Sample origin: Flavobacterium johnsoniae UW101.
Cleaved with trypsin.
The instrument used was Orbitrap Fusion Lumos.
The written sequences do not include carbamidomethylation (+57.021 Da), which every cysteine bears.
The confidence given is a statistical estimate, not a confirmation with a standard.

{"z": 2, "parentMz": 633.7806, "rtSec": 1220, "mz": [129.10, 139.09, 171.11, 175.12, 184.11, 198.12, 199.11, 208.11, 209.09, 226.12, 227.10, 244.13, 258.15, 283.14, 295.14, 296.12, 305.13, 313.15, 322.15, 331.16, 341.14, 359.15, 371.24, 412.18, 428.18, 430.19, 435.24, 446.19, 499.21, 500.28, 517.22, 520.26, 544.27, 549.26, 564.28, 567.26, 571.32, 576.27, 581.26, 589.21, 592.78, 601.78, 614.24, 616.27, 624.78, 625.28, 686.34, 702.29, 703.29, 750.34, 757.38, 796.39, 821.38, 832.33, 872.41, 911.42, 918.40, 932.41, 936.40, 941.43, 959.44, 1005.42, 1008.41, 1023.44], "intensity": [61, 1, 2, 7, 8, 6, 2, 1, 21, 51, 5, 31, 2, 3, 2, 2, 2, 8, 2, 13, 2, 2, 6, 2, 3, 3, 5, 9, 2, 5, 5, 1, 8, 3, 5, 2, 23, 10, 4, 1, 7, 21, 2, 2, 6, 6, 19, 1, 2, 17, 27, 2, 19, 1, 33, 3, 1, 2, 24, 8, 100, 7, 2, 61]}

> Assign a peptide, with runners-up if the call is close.
DKSDADAELM[+15.9949]R (prob. 0.99)

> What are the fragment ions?
175.12 is y1 +R | 322.15 is y2 +M[+15.9949] | 435.24 is y3 +L | 564.28 is y4 +E | 750.34 is y6 +DA | 821.38 is y7 +A | 936.40 is y8 +D | 1023.44 is y9 +S | 576.27 is y10^2 +K | 244.13 is b2 +DK | 331.16 is b3 +S | 446.19 is b4 +D | 517.22 is b5 +A | 703.29 is b7 +DA | 832.33 is b8 +E | 258.15 is y2-CH4SO | 305.13 is y2-NH3 | 371.24 is y3-CH4SO | 500.28 is y4-CH4SO | 571.32 is y5-CH4SO | 686.34 is y6-CH4SO | 757.38 is y7-CH4SO | 872.41 is y8-CH4SO | 918.40 is y8-H2O | 959.44 is y9-CH4SO | 1005.42 is y9-H2O | 544.27 is y10-CH4SO^2 | 567.26 is y10-H2O^2 | 226.12 is b2-H2O | 227.10 is b2-NH3 | 313.15 is b3-H2O | 428.18 is b4-H2O | 499.21 is b5-H2O | 614.24 is b6-H2O | 601.78 is p-CH4SO^2 | 624.78 is p-H2O^2 | 625.28 is p-H2O^2 13C

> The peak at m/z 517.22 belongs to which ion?
m/z 517.22 = b5; the first 5 residues (DKSDA), charge 1+.

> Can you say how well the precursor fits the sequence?
Compared with the calculated m/z (633.7852), the error amounts to -7.2 ppm.

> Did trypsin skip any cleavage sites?
The sequence shows 1: after K2.

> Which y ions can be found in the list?
y1, y2, y3, y4, y6, y7, y8, y9 and y10.